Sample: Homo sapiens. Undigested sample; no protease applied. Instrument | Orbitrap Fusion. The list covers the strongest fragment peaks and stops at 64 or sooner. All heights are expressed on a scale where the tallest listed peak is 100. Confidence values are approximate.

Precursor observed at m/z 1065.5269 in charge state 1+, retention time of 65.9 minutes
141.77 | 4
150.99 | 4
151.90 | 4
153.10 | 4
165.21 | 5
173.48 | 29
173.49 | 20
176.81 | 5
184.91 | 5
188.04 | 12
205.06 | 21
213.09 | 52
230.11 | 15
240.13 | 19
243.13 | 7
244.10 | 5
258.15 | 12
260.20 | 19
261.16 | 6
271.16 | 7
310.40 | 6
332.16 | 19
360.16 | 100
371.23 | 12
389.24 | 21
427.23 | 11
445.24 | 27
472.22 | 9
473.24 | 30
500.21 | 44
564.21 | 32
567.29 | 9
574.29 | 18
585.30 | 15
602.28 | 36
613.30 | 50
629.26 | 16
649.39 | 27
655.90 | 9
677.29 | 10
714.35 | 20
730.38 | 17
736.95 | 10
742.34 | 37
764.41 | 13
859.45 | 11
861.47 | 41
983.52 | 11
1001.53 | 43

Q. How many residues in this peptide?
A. Number of residues: 9.

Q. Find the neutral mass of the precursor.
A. A neutral mass of 1064.520 Da follows from (m/z − 1.00728) × 1.

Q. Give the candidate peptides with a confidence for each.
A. GM[Oxidation]PDFLEKL
Estimated confidence: high

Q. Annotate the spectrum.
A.
205.06  b2
260.20  y2
371.23  y3-H2O
389.24  y3
500.21  b5-CH4SO
564.21  b5
613.30  b6-CH4SO
649.39  y5
677.29  b6
742.34  b7-CH4SO
764.41  y6
861.47  y7
1001.53  p-CH4SO

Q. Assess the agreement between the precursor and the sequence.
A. The expected m/z is 1065.5285, making the error -1.5 ppm.